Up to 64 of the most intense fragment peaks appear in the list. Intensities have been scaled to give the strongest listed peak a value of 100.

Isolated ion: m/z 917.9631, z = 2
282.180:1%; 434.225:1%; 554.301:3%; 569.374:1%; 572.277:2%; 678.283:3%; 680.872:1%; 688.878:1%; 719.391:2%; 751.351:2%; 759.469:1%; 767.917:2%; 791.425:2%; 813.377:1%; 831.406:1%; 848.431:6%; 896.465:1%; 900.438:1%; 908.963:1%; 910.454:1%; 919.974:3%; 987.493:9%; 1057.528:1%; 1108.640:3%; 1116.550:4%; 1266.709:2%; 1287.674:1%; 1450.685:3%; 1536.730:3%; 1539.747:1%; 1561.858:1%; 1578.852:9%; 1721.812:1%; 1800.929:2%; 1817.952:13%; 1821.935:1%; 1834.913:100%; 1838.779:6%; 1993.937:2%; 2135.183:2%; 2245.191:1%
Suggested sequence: LK[+57.0215]SWFEPLVEDMQR (confidence 25%); [+57.0215]-LKSWFEPLVEDMQR (confidence 15%); other (confidence 60%)
The site of the modification is ambiguous.
Interpreted peaks (top candidate): 282.180 b2-17; 434.225 y3; 554.301 b4-18; 678.283 y5; 719.391 b5; 831.406 b6-17; 848.431 b6; 908.963 precursor-18^2+; 987.493 y8; 1116.550 y9; 1536.730 y12; 1721.812 y13; 1834.913 precursor

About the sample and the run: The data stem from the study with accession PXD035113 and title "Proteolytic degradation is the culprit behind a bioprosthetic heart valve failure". Sample from Homo sapiens. Protein digestion was performed with trypsin. Instrument = maXis.